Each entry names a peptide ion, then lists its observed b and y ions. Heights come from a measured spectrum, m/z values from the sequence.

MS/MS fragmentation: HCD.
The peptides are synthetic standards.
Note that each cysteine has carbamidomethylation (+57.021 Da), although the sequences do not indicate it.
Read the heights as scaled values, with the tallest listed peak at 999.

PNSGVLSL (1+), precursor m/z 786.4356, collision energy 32
	655.341 , 140 b7
	575.340 , 30 y6
	568.309 , 350 b6
	455.225 , 999 b5
	356.156 , 829 b4
	332.218 , 80 y3
	299.135 , 539 b3
	219.134 , 80 y2
	212.103 , 589 b2

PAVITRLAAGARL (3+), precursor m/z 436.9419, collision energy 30
	671.420 , 30 y7
	606.383 , 999 y12^2+
	570.864 , 729 y11^2+
	558.336 , 30 y6
	521.330 , 330 y10^2+
	487.299 , 20 y5
	464.788 , 170 y9^2+
	416.262 , 20 y4
	268.166 , 50 b3
	169.097 , 220 b2
	132.102 , 30 y1

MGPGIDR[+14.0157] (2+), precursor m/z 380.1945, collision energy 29
	628.341 , 649 y6
	571.320 , 350 y5
	474.267 , 889 y4
	417.246 , 120 y3
	314.674 , 90 y6^2+
	304.162 , 110 y2
	286.164 , 999 y5^2+
	189.135 , 250 y1
	189.069 , 80 b2

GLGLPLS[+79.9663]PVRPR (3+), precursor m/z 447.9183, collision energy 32
	1001.529 , 40 y8
	624.394 , 300 y5
	586.321 , 110 y10^2+
	501.268 , 450 y8^2+
	428.273 , 70 y3
	396.200 , 40 y6^2+
	341.218 , 80 b4
	312.701 , 390 y5^2+
	272.172 , 350 y2
	228.134 , 999 b3
	175.119 , 130 y1
	171.113 , 629 b2